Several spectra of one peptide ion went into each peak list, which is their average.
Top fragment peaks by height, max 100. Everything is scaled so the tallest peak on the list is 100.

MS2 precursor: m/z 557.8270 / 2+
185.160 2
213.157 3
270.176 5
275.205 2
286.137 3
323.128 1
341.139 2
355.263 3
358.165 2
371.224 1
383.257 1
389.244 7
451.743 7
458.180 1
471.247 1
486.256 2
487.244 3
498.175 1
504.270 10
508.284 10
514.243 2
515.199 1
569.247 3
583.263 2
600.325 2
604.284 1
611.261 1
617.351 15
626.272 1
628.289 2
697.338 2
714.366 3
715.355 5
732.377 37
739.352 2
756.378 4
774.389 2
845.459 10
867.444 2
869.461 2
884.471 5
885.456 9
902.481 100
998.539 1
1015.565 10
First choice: VIGIDIDNKK (very strong, 99%)
Modified residues: none
Bond coverage: 8 of 9
Protein match: Alcohol dehydrogenase class-3 (FDH, P93629)
Position in protein: 224-233
Protein's organism: Zea mays
Order taken from the database: none
Identified fragments: 902.481 is y8 | 732.377 is y6 | 617.351 is y5 | 1015.565 is y9 | 845.459 is y7 | 508.284 is y9(2+) | 504.270 is y4 | 885.456 is y8-NH3 | 389.244 is y3 | 451.743 is y8(2+) | 884.471 is y8-H2O | 270.176 is b3 | 715.355 is y6-NH3 | 355.263 is a4 | 487.244 is y4-NH3 | 714.366 is y6-H2O | 286.137 is internal-GID | 213.157 is b2 | 275.205 is y2 | 185.160 is a2 | 358.165 is internal-DNK | 600.325 is y5-NH3 | 486.256 is y4-H2O | 383.257 is b4 | 471.247 is internal-IDNK | 998.539 is y9-NH3 | 458.180 is internal-DIDN

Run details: This sample is of Zea mays origin. Fragmentation technique: CID.